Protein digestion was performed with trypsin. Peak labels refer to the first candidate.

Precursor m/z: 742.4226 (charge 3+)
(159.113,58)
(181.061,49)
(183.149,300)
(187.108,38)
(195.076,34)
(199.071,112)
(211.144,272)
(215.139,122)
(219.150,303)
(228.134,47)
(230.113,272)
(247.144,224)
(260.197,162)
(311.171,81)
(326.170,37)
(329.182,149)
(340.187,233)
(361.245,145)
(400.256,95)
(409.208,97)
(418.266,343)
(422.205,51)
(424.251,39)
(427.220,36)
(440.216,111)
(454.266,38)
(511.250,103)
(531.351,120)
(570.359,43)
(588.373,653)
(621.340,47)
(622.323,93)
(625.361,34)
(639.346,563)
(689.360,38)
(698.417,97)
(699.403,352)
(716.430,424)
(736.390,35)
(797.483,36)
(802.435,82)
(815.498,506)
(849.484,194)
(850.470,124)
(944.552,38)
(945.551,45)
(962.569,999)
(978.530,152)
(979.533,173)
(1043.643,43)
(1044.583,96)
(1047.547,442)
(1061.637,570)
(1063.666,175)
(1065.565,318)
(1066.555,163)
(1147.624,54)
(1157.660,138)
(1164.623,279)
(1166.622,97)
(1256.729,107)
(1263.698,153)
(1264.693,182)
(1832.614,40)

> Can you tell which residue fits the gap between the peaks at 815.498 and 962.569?
Between the peaks lies a gap of 147.071, matching phenylalanine (F), for which the residue mass is 147.068.

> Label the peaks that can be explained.
internal SV-CO 159.113; internal PL-CO 183.149; internal SV 187.108; internal PL 211.144; internal TL 215.139; internal VF-CO 219.150; internal VQ 228.134; internal VF 247.144; y(2) 260.197; b(6)-H2O^2+ 311.171; internal PLD 326.170; internal PLE 340.187; y(3) 361.245; y(4)-H2O 400.256; y(4) 418.266; internal PLES 427.220; internal PLDN 440.216; b(4) 454.266; internal PLDNA 511.250; y(5) 531.351; y(6)-H2O 570.359; y(6) 588.373; b(6)-H2O 621.340; b(6)-NH3 622.323; internal PLESVV 625.361; b(6) 639.346; y(7)-H2O 698.417; y(7)-NH3 699.403; y(7) 716.430; y(8)-H2O 797.483; y(8) 815.498; b(8) 849.484; y(9)-H2O 944.552; y(9)-NH3 945.551; y(9) 962.569; b(9) 978.530; b(9) M+1 979.533; b(10)-H2O 1047.547; y(10) 1061.637; b(10) 1065.565; b(11) 1164.623; b(12) 1263.698; b(12) M+1 1264.693

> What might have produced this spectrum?
1. KPLDNAPLESVVFVQGLGTLK: 0.99
Likely co-fragmented peptide: TQVLEILHEYLK, charge 2, m/z 743.42; its peaks: b(2) 230.113; b(3) 329.182; y(5) 689.360; y(9) 1157.660; y(10) 1256.729